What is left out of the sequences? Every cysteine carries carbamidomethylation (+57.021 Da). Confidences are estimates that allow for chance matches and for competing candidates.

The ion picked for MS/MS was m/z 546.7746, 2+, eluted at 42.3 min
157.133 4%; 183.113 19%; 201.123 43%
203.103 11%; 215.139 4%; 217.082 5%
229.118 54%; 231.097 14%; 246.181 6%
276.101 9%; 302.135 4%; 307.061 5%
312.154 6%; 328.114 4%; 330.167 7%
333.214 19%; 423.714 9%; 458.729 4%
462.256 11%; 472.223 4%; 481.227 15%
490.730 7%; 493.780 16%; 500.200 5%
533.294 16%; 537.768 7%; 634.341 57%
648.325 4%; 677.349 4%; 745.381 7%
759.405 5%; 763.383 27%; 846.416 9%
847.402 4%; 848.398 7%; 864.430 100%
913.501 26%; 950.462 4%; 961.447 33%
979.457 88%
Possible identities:
1. IDTETAESVK: 99%
PTMs: none; Monoisotopic mass: 1091.5346 Da; Bonds covered: 8 of 9; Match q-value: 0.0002; Order not shown by the fragments: V9-K10
Peak labels:
157.133 4% [?]; 183.113 19% [?]; 201.123 43% [a2]
203.103 11% [internal TE-28]; 215.139 4% [?]; 217.082 5% [internal DT]
229.118 54% [b2]; 231.097 14% [internal TE]; 246.181 6% [y2]
276.101 9% [?]; 302.135 4% [internal ETA]; 307.061 5% [?]
312.154 6% [b3-18]; 328.114 4% [?]; 330.167 7% [b3]
333.214 19% [y3]; 423.714 9% [y8-18(2+)]; 458.729 4% [?]
462.256 11% [y4]; 472.223 4% [?]; 481.227 15% [y9-18(2+)]
490.730 7% [?]; 493.780 16% [?]; 500.200 5% [?]
533.294 16% [y5]; 537.768 7% [p-18(2+)]; 634.341 57% [y6]
648.325 4% [?]; 677.349 4% [?]; 745.381 7% [?]
759.405 5% [?]; 763.383 27% [y7]; 846.416 9% [y8-18]
847.402 4% [y8-17]; 848.398 7% [?]; 864.430 100% [y8]
913.501 26% [?]; 950.462 4% [?]; 961.447 33% [y9-18]
979.457 88% [y9]

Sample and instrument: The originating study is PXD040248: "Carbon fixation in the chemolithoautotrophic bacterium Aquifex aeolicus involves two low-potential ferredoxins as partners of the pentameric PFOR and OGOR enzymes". The analysed material came from Aquifex aeolicus. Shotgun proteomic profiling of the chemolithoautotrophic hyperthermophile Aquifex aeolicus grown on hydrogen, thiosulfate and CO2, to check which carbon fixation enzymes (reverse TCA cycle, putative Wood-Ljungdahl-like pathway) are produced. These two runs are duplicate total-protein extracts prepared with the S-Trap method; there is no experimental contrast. Enzyme used for proteolysis: trypsin. Setup: Q Exactive, HCD.